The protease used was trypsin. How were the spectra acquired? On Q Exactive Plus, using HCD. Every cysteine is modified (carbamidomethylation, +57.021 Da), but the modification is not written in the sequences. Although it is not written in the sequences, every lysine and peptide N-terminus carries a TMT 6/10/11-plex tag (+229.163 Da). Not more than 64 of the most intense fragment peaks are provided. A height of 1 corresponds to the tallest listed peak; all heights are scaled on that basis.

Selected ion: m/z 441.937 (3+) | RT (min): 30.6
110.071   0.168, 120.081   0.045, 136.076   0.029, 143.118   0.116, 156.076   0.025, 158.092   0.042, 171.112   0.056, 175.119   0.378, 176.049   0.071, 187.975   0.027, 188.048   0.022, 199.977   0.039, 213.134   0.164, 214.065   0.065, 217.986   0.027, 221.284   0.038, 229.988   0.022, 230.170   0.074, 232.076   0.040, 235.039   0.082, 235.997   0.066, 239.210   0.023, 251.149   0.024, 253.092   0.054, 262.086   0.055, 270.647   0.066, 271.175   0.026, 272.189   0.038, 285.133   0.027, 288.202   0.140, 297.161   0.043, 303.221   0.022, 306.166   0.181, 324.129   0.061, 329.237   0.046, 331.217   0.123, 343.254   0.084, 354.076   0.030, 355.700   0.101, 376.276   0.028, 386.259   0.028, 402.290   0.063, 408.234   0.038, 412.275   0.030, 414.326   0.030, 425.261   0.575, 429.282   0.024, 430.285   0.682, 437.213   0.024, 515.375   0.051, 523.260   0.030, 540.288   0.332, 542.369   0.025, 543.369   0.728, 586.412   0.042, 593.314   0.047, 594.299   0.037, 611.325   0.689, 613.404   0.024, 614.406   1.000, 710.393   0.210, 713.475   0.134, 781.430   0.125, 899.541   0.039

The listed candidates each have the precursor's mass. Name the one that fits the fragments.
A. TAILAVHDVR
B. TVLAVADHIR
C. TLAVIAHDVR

Selected: B, TVLAVADHIR.

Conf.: 0.99
Fragment annotation: [(175.12, "y1"), (288.20, "y2"), (425.26, "y3"), (213.13, "y3^2"), (540.29, "y4"), (270.65, "y4^2"), (611.33, "y5"), (306.17, "y5^2"), (710.39, "y6"), (355.70, "y6^2"), (781.43, "y7"), (331.22, "b1"), (430.29, "b2"), (543.37, "b3"), (614.41, "b4"), (713.48, "b5"), (899.54, "b7"), (158.09, "y1-NH3"), (271.18, "y2-NH3"), (408.23, "y3-NH3"), (523.26, "y4-NH3"), (593.31, "y5-H2O"), (594.30, "y5-NH3"), (297.16, "y5-H2O^2"), (412.28, "b2-H2O"), (303.22, "a1"), (402.29, "a2"), (515.38, "a3"), (586.41, "a4"), (143.12, "int AV-CO"), (171.11, "int AV"), (251.15, "int HI"), (253.09, "int DH"), (324.13, "int ADH"), (437.21, "int ADHI"), (110.07, "Imm-H"), (230.17, "intact tag")]